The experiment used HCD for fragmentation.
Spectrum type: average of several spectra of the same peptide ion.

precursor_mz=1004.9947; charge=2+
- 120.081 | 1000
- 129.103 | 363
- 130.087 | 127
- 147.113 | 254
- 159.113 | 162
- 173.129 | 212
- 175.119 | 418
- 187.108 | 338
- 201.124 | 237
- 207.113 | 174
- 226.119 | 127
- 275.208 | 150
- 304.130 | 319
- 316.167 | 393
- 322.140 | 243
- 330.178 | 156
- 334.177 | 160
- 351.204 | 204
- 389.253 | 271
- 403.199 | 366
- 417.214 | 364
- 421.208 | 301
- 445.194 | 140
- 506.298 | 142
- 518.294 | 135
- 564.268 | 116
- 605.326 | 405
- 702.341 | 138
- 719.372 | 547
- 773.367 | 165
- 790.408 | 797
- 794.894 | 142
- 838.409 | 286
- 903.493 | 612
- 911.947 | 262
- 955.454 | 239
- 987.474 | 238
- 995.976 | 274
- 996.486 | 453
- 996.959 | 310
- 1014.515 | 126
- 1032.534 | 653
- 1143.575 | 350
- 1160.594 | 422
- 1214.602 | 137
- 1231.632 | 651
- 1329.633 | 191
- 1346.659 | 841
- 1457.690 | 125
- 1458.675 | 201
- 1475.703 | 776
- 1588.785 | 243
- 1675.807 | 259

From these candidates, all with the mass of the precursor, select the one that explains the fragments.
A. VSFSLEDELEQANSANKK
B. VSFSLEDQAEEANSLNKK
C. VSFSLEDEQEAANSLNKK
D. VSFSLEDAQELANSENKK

D; VSFSLEDAQELANSENKK.

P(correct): 0.99
Assigned peaks:
- 120.081: imm F
- 129.103: y(1)-H2O
- 130.087: y(1)-NH3
- 147.113: y(1)
- 159.113: a(2)
- 173.129: int(SL-CO)
- 187.108: b(2)
- 201.124: int(SL)
- 275.208: y(2)
- 304.130: int(SFS-H2O)
- 316.167: b(3)-H2O
- 322.140: int(SFS)
- 334.177: b(3)
- 389.253: y(3)
- 403.199: b(4)-H2O
- 421.208: b(4)
- 445.194: int(SLED)
- 518.294: y(4)
- 605.326: y(5)
- 702.341: y(6)-NH3
- 719.372: y(6)
- 790.408: y(7)
- 794.894: y(14) 2+
- 838.409: y(15) 2+
- 903.493: y(8)
- 911.947: y(16) 2+
- 955.454: y(17) 2+
- 996.486: precursor-NH3 2+
- 1014.515: y(9)-H2O
- 1032.534: y(9)
- 1143.575: y(10)-NH3
- 1160.594: y(10)
- 1214.602: y(11)-NH3
- 1231.632: y(11)
- 1329.633: y(12)-NH3
- 1346.659: y(12)
- 1457.690: y(13)-H2O
- 1458.675: y(13)-NH3
- 1475.703: y(13)
- 1588.785: y(14)
- 1675.807: y(15)